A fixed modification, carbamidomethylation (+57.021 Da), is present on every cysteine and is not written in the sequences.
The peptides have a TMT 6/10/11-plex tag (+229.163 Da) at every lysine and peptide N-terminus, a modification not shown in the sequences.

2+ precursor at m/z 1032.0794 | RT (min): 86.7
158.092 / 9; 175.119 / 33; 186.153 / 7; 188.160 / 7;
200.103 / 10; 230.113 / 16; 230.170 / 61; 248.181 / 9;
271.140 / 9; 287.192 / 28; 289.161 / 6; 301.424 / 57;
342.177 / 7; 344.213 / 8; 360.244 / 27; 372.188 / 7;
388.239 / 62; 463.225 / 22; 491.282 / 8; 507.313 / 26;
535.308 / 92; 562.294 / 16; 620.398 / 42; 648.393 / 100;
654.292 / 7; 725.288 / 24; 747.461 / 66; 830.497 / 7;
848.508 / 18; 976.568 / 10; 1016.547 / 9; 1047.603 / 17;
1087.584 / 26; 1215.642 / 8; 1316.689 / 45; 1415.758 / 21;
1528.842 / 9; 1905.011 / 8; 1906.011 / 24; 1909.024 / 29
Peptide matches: {"GTFLVTQAAAQALVSSGGR": "firm, 99%"}
Mods: only the fixed ones; Formula: C87[13C]4H152N25[15N]O28; Precursor error: +3.3 ppm; Share of listed intensity explained: 81%; Backbone bonds with an ion: 12 of 18; Taxon: Mus musculus; Residues whose order the peaks leave open: A9-L13
Ions assigned: {"y1-NH3": 158.09, "y1": 175.12, "internal-QA": 200.10, "internal-TQ": 230.11, "whole tag": 230.17, "internal-QAA": 271.14, "b1": 287.19, "y3": 289.16, "internal-QAAA": 342.18, "a2": 360.24, "internal-TQAA": 372.19, "b2": 388.24, "y5": 463.23, "a3": 507.31, "b3": 535.31, "y6": 562.29, "a4": 620.40, "b4": 648.39, "b5": 747.46, "b6-H2O": 830.50, "b6": 848.51, "b7": 976.57, "y11": 1016.55, "b8": 1047.60, "y12": 1087.58, "y13": 1215.64, "y14": 1316.69, "y15": 1415.76, "y16": 1528.84}

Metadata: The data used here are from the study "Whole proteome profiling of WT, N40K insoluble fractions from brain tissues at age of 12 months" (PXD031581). Source organism: Mus musculus. Experimental condition: run type: fraction series; material: hippocampus; time: 12 months of age; extract: RIPA-insoluble fraction (8 M urea, 2% SDS); tmt mix: wild type and N40K transgenic; fraction: 36. Cleaved with trypsin. Acquisition: HCD on Q Exactive HF.